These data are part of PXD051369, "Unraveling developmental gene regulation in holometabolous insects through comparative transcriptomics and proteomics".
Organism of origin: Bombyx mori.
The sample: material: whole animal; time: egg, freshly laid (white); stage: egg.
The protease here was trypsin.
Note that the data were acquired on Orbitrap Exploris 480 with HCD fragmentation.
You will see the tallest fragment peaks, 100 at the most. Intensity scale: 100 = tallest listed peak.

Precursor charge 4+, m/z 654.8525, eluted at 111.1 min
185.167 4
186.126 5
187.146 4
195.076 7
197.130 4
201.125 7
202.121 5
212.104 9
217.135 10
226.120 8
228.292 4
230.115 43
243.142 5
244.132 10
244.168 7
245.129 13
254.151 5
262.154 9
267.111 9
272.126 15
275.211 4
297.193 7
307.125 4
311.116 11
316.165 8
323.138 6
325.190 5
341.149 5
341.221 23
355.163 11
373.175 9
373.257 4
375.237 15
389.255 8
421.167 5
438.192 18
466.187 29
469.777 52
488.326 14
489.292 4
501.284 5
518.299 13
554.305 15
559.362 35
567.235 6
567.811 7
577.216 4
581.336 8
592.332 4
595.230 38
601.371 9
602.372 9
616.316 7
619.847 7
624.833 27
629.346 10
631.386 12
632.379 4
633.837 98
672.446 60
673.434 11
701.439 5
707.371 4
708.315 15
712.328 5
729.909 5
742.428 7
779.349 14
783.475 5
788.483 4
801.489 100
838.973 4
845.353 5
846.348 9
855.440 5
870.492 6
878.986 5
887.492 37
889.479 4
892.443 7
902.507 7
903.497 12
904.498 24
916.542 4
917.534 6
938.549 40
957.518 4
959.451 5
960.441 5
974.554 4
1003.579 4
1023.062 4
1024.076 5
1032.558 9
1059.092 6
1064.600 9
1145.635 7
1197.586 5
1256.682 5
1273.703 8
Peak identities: 244.132: a3, 272.126: b3, 275.211: y2, 355.163: b4-H2O, 373.175: b4, 389.255: y3, 518.299: y4, 631.386: y5, 712.328: b8-H2O, 729.909: y11^2+, 838.973: y13^2+, 878.986: y14-NH3^2+, 887.492: y14^2+, 904.498: y7, 1023.062: y17^2+, 1032.558: y8, 1145.635: y9, 1256.682: y10-NH3, 1273.703: y10
Putative peptide: DGVTQAGTLPAFK[+57.0215]QIQSWIENKK
Assignment confidence: probable, 90%
Formula: C117H186N32O36; Explained intensity: 16%; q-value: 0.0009